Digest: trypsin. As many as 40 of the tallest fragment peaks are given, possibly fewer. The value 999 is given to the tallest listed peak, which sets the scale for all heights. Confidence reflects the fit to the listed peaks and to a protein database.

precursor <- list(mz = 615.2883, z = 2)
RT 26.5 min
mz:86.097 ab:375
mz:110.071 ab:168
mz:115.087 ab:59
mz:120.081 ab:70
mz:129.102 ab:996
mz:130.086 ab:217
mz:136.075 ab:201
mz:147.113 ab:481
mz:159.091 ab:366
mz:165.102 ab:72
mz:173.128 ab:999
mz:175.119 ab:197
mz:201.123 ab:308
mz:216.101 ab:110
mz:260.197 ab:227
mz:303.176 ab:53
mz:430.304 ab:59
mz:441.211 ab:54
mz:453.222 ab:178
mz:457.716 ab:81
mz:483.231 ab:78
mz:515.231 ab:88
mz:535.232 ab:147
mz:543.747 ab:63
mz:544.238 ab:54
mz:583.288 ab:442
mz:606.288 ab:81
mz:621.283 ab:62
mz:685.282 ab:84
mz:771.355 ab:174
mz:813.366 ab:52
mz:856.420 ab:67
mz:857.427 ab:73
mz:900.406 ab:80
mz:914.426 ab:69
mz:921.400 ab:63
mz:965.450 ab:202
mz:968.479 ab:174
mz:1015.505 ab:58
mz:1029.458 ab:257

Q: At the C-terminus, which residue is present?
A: Residue: lysine (K).

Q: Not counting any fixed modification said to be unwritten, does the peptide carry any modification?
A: Yes; oxidation on M9.

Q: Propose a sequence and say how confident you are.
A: SIDTKEDFM[+15.9949]K
Probability correct: 0.99

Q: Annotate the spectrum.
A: y1 (147.113) | y3 (441.211) | y5 (685.282) | y7 (914.426) | y7 2+ (457.716) | y8 (1029.458) | y8 2+ (515.231) | b2 (201.123) | y1-H2O (129.102) | y1-NH3 (130.086) | y5-CH4SO (621.283) | y8-CH4SO (965.450) | y8-CH4SO 2+ (483.231) | b7-H2O (771.355) | a2 (173.128) | p-CH4SO 2+ (583.288) | p-H2O 2+ (606.288) | Imm-L/I (86.097) | Imm-F (120.081)